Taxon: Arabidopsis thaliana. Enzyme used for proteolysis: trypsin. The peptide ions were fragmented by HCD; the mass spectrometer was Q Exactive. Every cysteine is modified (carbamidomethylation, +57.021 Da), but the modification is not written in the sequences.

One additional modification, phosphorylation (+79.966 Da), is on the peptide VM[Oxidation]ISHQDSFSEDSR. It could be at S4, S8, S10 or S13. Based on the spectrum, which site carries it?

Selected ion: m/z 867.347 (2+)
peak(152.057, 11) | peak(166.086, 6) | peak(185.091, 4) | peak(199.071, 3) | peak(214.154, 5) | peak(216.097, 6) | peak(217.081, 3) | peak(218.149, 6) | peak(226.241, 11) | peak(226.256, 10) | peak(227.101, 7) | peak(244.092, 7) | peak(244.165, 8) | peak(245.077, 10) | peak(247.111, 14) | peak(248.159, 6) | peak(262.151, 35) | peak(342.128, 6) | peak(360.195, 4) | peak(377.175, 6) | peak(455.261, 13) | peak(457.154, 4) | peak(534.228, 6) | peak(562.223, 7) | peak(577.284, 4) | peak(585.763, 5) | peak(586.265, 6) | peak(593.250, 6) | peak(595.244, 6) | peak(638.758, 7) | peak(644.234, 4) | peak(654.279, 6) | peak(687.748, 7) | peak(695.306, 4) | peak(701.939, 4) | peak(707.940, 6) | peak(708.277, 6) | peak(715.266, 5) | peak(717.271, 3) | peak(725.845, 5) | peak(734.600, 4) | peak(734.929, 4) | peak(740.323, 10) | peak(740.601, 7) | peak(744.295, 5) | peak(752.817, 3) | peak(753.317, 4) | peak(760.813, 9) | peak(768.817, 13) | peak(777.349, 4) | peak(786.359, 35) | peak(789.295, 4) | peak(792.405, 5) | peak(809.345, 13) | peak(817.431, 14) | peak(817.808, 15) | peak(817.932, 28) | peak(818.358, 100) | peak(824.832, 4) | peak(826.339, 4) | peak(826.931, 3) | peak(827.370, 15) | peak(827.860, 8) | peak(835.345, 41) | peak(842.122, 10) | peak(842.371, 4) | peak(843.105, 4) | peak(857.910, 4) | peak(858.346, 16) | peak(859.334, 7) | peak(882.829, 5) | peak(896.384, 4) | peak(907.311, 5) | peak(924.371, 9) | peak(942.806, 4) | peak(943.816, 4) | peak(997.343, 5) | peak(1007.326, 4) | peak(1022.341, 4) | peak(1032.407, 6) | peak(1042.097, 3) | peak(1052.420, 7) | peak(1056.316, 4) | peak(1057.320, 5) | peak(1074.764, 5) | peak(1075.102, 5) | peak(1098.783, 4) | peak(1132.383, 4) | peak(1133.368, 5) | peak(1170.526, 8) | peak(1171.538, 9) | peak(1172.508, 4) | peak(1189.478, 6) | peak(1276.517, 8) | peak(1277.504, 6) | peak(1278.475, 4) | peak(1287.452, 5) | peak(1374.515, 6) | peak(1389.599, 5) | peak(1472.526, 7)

The fragment evidence, y5 at 593.250 and y6 at 740.323, agrees with S8 but not with S10. For b7 at 827.370, y7 at 907.311 and y10 at 1287.452, S8 gives a match and placement on S4 gives none. Evidence: y2 at 262.151, y6 at 740.323 and b12 at 1472.526. Fits S8. Does not fit S13. So it is S8: VM[Oxidation]ISHQDS[Phospho]FSEDSR.

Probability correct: 99%
Fragment ions:
| m/z | ion |
|---|---|
| 818.36 | p-H3PO4²⁺ |
| 835.35 | p-CH4SO²⁺ |
| 262.15 | y2 |
| 858.35 | p-H2O²⁺ |
| 817.81 | y13²⁺ |
| 827.37 | b7 |
| 247.11 | b2 |
| 809.35 | y7-H3PO4 |
| 768.82 | y13-H3PO4²⁺ |
| 740.32 | y6 |
| 245.08 | internal-ED |
| 924.37 | y8-H3PO4 |
| 1276.52 | y11-H3PO4 |
| 1052.42 | y9-H3PO4 |
| 244.09 | internal-QD |
| 638.76 | y11-H3PO4²⁺ |
| 1472.53 | b12 |
| 562.22 | b9-H2O²⁺ |
| 687.75 | y11²⁺ |
| 1374.52 | y11 |
| 216.10 | internal-QD-CO |
| 595.24 | y10-H3PO4²⁺ |
| 1189.48 | y10-H3PO4 |
| 377.18 | y3 |
| 593.25 | y5 |
| 744.30 | y12²⁺ |
| 907.31 | y7 |
| 1287.45 | y10 |
| 1389.60 | y12-H3PO4 |
| 1133.37 | y9-NH3 |
| 1022.34 | y8 |
| 896.38 | b8-H3PO4 |
| 644.23 | y10²⁺ |
| 360.20 | b3 |
| 695.31 | b6-NH3 |
| 1132.38 | y9-H2O |
| 217.08 | internal-SE |
| 199.07 | internal-SE-H2O |